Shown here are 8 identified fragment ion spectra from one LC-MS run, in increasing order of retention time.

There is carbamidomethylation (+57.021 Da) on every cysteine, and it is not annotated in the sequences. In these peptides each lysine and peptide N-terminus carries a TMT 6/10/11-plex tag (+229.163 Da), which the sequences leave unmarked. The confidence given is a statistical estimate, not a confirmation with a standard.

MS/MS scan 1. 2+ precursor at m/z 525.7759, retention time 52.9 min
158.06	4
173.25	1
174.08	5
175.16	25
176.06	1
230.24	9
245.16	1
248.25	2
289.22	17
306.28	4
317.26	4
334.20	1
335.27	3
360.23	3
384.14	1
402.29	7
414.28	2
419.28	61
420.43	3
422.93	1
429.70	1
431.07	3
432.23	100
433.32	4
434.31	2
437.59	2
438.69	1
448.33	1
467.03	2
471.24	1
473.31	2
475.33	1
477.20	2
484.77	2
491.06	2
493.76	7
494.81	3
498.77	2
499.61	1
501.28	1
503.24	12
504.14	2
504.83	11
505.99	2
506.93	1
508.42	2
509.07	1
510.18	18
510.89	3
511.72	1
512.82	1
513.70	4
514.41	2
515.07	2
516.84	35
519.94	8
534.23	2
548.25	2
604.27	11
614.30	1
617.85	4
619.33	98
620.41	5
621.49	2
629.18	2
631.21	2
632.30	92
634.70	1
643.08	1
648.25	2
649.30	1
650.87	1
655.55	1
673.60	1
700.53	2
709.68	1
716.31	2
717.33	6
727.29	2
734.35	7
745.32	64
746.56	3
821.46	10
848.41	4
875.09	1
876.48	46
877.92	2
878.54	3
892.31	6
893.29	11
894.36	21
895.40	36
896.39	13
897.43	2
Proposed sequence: SDAEIMR
Conf.: confident, 99%
Formula: C40[13C]4H76N11[15N]O15S
Calculated mass: 1049.5378 Da
Backbone bonds with an ion: 6 of 6
Measured neutral mass: 1049.537 Da
Assignments:
y1 +R 175.16
y2 +M 306.28
y3 +I 419.28
y5 +AE 619.33
y6 +D 734.35
b1 +S 317.26
b2 +D 432.23
b3 +A 503.24
b4 +E 632.30
b5 +I 745.32
b6 +M 876.48
y1-NH3 158.06
y3-NH3 402.29
b2-H2O 414.28
a1 289.22
a4 604.27
a6 848.41
parent-H2O^2+ 516.84
y3 isotope 420.43
b2 isotope 433.32
b3 isotope 504.14
y5 isotope 620.41

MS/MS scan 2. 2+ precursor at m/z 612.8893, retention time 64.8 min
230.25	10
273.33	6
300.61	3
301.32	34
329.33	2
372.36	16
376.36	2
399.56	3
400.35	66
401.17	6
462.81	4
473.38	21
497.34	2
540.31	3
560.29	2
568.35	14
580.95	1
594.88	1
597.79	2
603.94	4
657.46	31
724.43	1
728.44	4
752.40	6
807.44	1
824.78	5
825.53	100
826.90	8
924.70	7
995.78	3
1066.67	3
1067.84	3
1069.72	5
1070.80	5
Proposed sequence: AVPAPSPK
Conf.: confident, 99%
Formula: C51[13C]8H99N11[15N]2O14
Calculated mass: 1223.7644 Da
Backbone bonds with an ion: 6 of 7
Measured neutral mass: 1223.764 Da
Assignments:
y1 +K 376.36
y2 +P 473.38
y4 +PS 657.46
y5 +A 728.44
y6 +P 825.53
y7 +V 924.70
y7^2+ 462.81
b1 +A 301.32
b2 +V 400.35
b3 +P 497.34
b4 +A 568.35
b6 +PS 752.40
a1 273.33
a2 372.36
parent-H2O^2+ 603.94
b2 isotope 401.17

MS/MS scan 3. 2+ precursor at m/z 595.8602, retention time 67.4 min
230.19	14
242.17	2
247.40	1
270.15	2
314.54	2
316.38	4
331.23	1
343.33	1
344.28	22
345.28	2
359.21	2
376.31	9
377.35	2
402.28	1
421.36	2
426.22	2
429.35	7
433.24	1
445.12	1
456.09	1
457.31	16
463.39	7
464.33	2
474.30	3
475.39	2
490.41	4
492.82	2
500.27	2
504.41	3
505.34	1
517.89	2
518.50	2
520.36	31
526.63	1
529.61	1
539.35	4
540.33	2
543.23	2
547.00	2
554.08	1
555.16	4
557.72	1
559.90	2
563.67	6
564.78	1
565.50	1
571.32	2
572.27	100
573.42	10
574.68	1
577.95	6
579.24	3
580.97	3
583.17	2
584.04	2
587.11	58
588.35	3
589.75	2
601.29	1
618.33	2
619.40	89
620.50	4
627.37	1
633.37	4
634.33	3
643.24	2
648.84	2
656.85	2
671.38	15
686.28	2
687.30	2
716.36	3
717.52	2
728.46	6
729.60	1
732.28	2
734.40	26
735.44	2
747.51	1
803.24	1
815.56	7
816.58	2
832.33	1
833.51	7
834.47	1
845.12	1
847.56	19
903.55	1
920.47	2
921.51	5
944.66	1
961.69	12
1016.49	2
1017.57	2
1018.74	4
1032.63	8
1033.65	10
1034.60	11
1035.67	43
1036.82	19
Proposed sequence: NLDVGSK
Conf.: confident, 99%
Formula: C46[13C]8H93N11[15N]2O16
Calculated mass: 1189.7072 Da
Backbone bonds with an ion: 6 of 6
Measured neutral mass: 1189.706 Da
Assignments:
y1 +K 376.31
y2 +S 463.39
y3 +G 520.36
y4 +V 619.40
y5 +D 734.40
y6 +L 847.56
b1 +N 344.28
b2 +L 457.31
b3 +D 572.27
b4 +V 671.38
b5 +G 728.46
b6 +S 815.56
y5-H2O 716.36
a1 316.38
a2 429.35
parent-H2O^2+ 587.11
y1 isotope 377.35
y2 isotope 464.33
b3 isotope 573.42
y4 isotope 620.50
y5-H2O isotope 717.52
b5 isotope 729.60
y5 isotope 735.44
b6 isotope 816.58

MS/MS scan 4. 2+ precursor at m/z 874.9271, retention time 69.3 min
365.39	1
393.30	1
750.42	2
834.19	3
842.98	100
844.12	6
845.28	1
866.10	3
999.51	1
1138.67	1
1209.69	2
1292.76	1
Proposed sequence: YM(ox)ASTAENGALYGR
Conf.: probable, 90%
Formula: C72[13C]4H118N19[15N]O25S
Calculated mass: 1747.8402 Da
Backbone bonds with an ion: 2 of 13
Measured neutral mass: 1747.840 Da
Assignments:
y7 750.42
b1 +Y 393.30
b7 999.51
parent-H2O^2+ 866.10

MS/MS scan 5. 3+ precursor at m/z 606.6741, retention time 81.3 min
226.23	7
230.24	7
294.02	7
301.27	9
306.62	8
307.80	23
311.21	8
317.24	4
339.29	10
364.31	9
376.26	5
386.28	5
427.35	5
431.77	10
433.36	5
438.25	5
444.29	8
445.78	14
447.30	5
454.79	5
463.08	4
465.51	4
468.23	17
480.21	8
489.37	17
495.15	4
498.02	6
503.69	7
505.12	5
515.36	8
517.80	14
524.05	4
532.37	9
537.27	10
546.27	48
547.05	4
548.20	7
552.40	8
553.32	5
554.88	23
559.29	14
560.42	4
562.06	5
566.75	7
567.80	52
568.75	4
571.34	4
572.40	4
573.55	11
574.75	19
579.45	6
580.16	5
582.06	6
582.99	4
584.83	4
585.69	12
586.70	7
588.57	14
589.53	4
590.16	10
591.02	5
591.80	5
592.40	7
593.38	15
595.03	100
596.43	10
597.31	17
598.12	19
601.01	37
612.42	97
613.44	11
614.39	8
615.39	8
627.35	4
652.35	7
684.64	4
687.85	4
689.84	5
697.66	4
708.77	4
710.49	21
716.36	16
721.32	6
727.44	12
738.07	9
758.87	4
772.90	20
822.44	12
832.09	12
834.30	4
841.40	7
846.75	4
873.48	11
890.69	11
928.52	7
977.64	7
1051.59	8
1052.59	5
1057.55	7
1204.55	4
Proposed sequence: RVELYSNDPAGIVR
Conf.: confident, 99%
Formula: C77[13C]4H133N22[15N]O24
Calculated mass: 1816.9998 Da
Backbone bonds with an ion: 10 of 13
Measured neutral mass: 1817.000 Da
Assignments:
y4 444.29
y5 +A 515.36
y6 +P 612.42
y8 +ND 841.40
y9 +S 928.52
y11 +LY 1204.55
b1 +R 386.28
b3^2+ +VE 307.80
b5 +LY 890.69
b5^2+ 445.78
b6 +S 977.64
b6^2+ 489.37
b9^2+ +NDP 652.35
b10^2+ +A 687.85
b11^2+ +G 716.36
b12^2+ +I 772.90
b13^2+ +V 822.44
b2-NH3 468.23
b3-H2O 596.43
b3-NH3 597.31
b5-NH3 873.48
b8-H2O^2+ 595.03
y7^2+ or b4^2+ 364.31
y10-H2O^2+ or b7-H2O^2+ 537.27
y10^2+ or b7^2+ 546.27
b4-NH3 or y7-NH3 710.49
y7 or b4 727.44
parent-H2O^3+ 601.01
y6 isotope 613.44

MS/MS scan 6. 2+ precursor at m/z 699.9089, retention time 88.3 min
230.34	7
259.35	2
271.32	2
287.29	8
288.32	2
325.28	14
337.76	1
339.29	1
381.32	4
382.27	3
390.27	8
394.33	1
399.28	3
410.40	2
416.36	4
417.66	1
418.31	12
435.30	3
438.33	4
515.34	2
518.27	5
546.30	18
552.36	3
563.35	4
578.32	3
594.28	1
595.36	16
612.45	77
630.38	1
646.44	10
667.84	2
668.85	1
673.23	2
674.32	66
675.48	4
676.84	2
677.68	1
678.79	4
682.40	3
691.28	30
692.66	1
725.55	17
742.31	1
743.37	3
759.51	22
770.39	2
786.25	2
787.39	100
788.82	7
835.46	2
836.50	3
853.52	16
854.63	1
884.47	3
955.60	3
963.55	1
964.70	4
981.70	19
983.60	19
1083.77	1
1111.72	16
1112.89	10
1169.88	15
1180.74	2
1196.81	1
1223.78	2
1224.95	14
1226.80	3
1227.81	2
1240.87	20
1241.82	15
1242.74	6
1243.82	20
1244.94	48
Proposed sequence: GMQQIPVQIR
Conf.: confident, 99%
Formula: C58[13C]4H108N17[15N]O16S
Calculated mass: 1397.8016 Da
Backbone bonds with an ion: 9 of 9
Measured neutral mass: 1397.803 Da
Assignments:
y2 +IR 288.32
y3 +Q 416.36
y4 +V 515.34
y5 +P 612.45
y6 +I 725.55
y7 +Q 853.52
y8 +Q 981.70
b1 +G 287.29
b2 +M 418.31
b3 +Q 546.30
b4 +Q 674.32
b5 +I 787.39
b6 +P 884.47
b7 +V 983.60
b8 +Q 1111.72
b9 +I 1224.95
y2-NH3 271.32
y3-NH3 399.28
y5-NH3 595.36
y7-NH3 836.50
y8-NH3 964.70
b5-NH3 770.39
a1 259.35
a2 390.27
a3 518.27
a4 646.44
a5 759.51
a7 955.60
parent-H2O^2+ 691.28
b4 isotope 675.48
y7 isotope 854.63
b8 isotope 1112.89

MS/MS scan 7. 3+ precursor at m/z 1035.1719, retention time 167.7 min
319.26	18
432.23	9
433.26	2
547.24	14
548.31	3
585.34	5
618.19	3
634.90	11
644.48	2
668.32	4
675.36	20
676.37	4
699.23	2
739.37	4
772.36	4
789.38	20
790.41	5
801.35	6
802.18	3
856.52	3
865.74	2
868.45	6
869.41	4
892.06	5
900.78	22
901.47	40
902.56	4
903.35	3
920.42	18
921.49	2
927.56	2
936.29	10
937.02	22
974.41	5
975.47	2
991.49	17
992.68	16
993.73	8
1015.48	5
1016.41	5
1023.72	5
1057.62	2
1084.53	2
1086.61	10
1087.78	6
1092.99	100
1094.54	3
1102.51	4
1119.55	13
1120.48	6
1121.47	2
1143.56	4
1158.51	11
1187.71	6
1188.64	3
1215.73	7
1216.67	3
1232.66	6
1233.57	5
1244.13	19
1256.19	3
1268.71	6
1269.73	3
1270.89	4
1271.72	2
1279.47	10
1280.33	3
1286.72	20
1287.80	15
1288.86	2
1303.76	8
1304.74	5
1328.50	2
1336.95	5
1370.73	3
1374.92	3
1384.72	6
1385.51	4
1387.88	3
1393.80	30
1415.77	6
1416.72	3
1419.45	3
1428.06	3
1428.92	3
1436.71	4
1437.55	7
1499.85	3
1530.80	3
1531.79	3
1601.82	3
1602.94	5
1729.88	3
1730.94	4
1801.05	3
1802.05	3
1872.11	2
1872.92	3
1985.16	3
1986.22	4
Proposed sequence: GFAYAEFATVEDAQAALQAMNGADISGR
Conf.: confident, 99%
Formula: C132[13C]4H208N35[15N]O45S
Calculated mass: 3102.4920 Da
Backbone bonds with an ion: 22 of 27
Measured neutral mass: 3102.494 Da
Assignments:
y3 +SGR 319.26
y4 +I 432.23
y5 +D 547.24
y7 +GA 675.36
y8 +N 789.38
y9 +M 920.42
y10 +A 991.49
y11 +Q 1119.55
y12 +L 1232.66
y13 +A 1303.76
b4 668.32
b5 +A 739.37
b6 +E 868.45
b7 +F 1015.48
b8 +A 1086.61
b9 +T 1187.71
b10 +V 1286.72
b11 +E 1415.77
b12 +D 1530.80
b13 +A 1601.82
b14 +Q 1729.88
b16^2+ +AA 936.29
b19^2+ +LQA 1092.99
b20^2+ +M 1158.51
b23^2+ +NGA 1279.47
b26^2+ +DIS 1436.71
y8-NH3 772.36
y10-NH3 974.41
y11-NH3 1102.51
b10-H2O 1268.71
b15^2+ or y18-H2O^2+ 900.78
y4 isotope 433.26
y5 isotope 548.31
y7 isotope 676.37
y8 isotope 790.41
y9 isotope 921.49
y10-NH3 isotope 975.47
b8 isotope 1087.78
y11 isotope 1120.48
b9 isotope 1188.64
y12 isotope 1233.57
b10-H2O isotope 1269.73
b10 isotope 1287.80
y13 isotope 1304.74
b11 isotope 1416.72
b12 isotope 1531.79

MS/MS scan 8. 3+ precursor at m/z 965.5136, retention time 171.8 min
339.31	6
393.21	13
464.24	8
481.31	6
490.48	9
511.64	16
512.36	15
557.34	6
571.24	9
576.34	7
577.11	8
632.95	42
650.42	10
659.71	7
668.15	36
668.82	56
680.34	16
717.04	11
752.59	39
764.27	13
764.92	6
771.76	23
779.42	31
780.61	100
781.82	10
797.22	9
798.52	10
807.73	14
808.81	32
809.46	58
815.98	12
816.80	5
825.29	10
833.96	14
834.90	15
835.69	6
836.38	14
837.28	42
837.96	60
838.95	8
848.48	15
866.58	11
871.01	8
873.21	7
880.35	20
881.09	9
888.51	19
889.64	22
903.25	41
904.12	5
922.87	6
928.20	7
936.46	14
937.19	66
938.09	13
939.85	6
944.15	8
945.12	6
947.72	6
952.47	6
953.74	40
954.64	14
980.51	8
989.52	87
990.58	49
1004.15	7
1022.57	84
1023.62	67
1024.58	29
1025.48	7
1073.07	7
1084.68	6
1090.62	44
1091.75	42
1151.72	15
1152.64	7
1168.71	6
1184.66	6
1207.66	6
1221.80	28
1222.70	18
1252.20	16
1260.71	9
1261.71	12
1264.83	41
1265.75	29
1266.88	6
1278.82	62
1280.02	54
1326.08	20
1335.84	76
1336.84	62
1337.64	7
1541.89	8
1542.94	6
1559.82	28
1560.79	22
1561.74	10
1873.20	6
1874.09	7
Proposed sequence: SYTVVSIGDIAPALGMTPDEALAFAR
Conf.: confident, 99%
Formula: C127[13C]4H209N30[15N]O40S
Calculated mass: 2893.5098 Da
Backbone bonds with an ion: 15 of 25
Measured neutral mass: 2893.519 Da
Assignments:
y3 +FAR 393.21
y4 +A 464.24
y9 989.52
y10 +T 1090.62
y11 +M 1221.80
y12 +G 1278.82
y15 +PAL 1559.82
y15^2+ 780.61
y16^2+ +A 815.98
b4 680.34
b5 +V 779.42
b6 +S 866.58
b7^2+ +I 490.48
b9 +GD 1151.72
b10 +I 1264.83
b11 +A 1335.84
b12^2+ +P 717.04
b13^2+ +A 752.59
b14^2+ +L 808.81
b15^2+ +G 837.96
b16^2+ +M 903.25
b17^2+ +T 953.74
y12-H2O 1260.71
y12-NH3 1261.71
y15-H2O 1541.89
b6-H2O 848.48
y9 isotope 990.58
b9 isotope 1152.64
y11 isotope 1222.70
b10 isotope 1265.75
y12 isotope 1280.02
b11 isotope 1336.84
y15-H2O isotope 1542.94
y15 isotope 1560.79

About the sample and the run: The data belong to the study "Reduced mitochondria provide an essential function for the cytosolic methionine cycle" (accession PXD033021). Derived from Paratrimastix pyriformis. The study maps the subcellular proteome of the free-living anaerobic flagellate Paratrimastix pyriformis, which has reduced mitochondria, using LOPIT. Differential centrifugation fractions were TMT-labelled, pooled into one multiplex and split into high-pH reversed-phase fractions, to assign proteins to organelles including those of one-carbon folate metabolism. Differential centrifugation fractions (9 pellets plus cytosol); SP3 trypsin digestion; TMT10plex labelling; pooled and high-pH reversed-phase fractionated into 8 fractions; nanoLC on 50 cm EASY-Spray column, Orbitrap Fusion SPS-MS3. Sample conditions: material: cells; tmt channels: differential centrifugation subcellular fractions (LOPIT). Protein digestion was performed with trypsin. Measured on Orbitrap Fusion (CID). Low-resolution MS/MS; allow 0.5 m/z on fragment masses.